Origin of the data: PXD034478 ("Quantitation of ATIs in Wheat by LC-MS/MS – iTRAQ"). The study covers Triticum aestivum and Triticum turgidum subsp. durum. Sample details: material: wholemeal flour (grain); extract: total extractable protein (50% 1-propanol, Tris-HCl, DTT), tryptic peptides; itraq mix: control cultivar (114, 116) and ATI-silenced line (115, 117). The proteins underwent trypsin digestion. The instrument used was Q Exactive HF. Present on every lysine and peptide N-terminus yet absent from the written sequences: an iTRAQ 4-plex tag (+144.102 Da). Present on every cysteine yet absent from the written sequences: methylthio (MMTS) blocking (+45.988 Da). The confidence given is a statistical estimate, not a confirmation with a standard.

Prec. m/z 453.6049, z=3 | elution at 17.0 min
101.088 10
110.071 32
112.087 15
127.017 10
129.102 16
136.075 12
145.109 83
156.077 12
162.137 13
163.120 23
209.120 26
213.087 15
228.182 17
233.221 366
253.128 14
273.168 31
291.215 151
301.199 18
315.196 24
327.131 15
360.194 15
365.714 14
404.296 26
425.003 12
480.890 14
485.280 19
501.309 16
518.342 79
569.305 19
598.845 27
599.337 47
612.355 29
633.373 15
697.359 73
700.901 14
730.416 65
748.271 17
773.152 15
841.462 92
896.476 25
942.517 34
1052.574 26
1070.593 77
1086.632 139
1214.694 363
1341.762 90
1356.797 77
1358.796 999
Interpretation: QSLRPDNIK (high, 99%)
PTMs: only the fixed ones
Monoisotopic mass: 1357.7921 Da
Mass error: +0.5 ppm
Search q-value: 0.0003
Measured neutral mass: 1357.793 Da
Residues the ladder does not order: L3-R4
Annotated peaks:
- 291.215: y1
- 404.296: y2
- 518.342: y3
- 633.373: y4
- 730.416: y5
- 365.714: y5 2+
- 1086.632: y8
- 273.168: b1
- 360.194: b2
- 315.196: b4 2+
- 841.462: b6
- 501.309: y3-NH3
- 612.355: b4-NH3
- 1358.796: precursor
- 327.131: int(PDN)
- 112.087: immonium R-NH3
- 145.109: tag ion